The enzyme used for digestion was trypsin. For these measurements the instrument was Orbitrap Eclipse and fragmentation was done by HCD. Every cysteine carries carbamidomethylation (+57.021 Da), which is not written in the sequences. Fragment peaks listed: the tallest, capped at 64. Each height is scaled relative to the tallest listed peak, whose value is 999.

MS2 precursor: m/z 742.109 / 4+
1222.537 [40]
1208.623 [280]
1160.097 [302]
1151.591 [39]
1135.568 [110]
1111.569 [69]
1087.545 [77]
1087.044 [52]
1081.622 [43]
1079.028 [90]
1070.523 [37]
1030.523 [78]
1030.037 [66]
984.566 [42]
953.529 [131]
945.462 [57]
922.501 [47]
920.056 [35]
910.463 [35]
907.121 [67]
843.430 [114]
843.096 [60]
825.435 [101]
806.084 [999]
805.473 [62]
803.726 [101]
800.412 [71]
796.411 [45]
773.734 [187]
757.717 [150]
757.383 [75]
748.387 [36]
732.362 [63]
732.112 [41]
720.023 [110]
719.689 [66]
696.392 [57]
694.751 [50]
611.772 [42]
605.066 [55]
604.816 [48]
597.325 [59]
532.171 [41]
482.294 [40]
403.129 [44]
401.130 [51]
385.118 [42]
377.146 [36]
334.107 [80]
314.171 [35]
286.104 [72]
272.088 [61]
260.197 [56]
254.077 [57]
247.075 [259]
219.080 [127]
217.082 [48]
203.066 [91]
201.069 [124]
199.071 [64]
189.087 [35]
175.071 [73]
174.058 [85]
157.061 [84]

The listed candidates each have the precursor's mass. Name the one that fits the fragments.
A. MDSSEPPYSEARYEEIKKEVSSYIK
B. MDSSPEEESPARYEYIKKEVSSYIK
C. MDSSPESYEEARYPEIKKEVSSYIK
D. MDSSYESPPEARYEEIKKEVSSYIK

(A)

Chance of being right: 99%
Ions assigned: y2 at 260.197, y5 at 597.325, y6 at 696.392, y7 at 825.435, y8 at 953.529, y9 at 1081.622, y17^2 at 1030.037, y18^2 at 1111.569, y19^2 at 1160.097, y19^3 at 773.734, y20^2 at 1208.623, y20^3 at 806.084, y23^3 at 907.121, y24^3 at 945.462, b2 at 247.075, b3 at 334.107, y19-17^2 at 1151.591, b4-18 at 403.129, b5-18 at 532.171, a2 at 219.080, int(SS-18) at 157.061, int(SS) at 175.071, int(SE-28) at 189.087, int(SE-18) at 199.071, int(DS) at 203.066, int(SE) at 217.082